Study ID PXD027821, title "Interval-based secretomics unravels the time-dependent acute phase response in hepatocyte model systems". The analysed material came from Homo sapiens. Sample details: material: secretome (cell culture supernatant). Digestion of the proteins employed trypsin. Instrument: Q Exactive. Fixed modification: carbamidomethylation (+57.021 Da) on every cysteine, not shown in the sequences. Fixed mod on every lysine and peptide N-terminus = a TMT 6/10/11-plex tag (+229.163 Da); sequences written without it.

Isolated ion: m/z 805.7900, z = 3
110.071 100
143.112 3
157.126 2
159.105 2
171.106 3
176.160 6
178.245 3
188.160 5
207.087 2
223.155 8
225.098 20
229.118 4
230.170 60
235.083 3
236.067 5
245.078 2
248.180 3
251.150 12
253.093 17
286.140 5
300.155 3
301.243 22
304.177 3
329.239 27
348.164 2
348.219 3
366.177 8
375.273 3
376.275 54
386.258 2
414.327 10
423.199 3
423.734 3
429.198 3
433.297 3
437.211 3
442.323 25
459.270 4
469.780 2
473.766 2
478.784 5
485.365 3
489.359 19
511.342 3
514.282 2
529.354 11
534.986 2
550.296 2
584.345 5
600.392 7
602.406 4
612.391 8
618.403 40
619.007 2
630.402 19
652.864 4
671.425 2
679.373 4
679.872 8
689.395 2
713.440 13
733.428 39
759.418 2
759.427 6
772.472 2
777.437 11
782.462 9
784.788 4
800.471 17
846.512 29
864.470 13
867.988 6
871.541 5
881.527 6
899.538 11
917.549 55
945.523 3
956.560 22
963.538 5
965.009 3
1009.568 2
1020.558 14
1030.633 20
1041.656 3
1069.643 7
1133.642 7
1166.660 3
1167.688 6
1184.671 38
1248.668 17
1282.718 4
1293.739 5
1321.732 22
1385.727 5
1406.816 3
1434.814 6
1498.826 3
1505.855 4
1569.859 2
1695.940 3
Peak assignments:
  376.28 y1 +K
  489.36 y2 +I
  618.40 y3 +E
  733.43 y4 +D
  846.51 y5 +L
  917.55 y6 +A
  1030.63 y7 +L
  1167.69 y8 +H
  584.35 y8^2
  1282.72 y9 +D
  329.24 b1 +V
  442.32 b2 +I
  529.35 b3 +S
  630.40 b4 +T
  777.44 b5 +M(ox)
  864.47 b6 +S
  963.54 b7 +V
  1020.56 b8 +G
  1133.64 b9 +I
  1248.67 b10 +D
  1385.73 b11 +H
  1569.86 b13 +LA
  600.39 y3-H2O
  899.54 y6-H2O
  689.40 y10-H2O^2
  1434.81 y11-H2O
  511.34 b3-H2O
  612.39 b4-H2O
  713.44 b5-CH4SO
  759.43 b5-H2O
  800.47 b6-CH4SO
  945.52 b7-H2O
  956.56 b8-CH4SO
  1069.64 b9-CH4SO
  1184.67 b10-CH4SO
  1321.73 b11-CH4SO
  1505.86 b13-CH4SO
  301.24 a1
  414.33 a2
  602.41 a4
  223.16 internal HL-CO
  225.10 internal DH-CO
  229.12 internal ID
  245.08 internal DE
  251.15 internal HL
  253.09 internal DH
  286.14 internal GID
  300.16 internal ALD
  366.18 internal IDH
  423.20 internal GIDH
  429.20 internal ALDE
  437.21 internal DHLA
  110.07 imm(H)
  230.17 whole tag
Shortlist:
- VISTM(ox)SVGIDHLALDEIK (confidence 0.99)
PTMs: oxidation on M5
Elemental formula: C101[13C]8H185N23[15N]2O33S
Calculated mass: 2414.3496 Da
Error: -0.6 ppm
Share of listed intensity explained: 85%
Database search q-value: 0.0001
Species: Homo sapiens
Order not shown by the fragments: none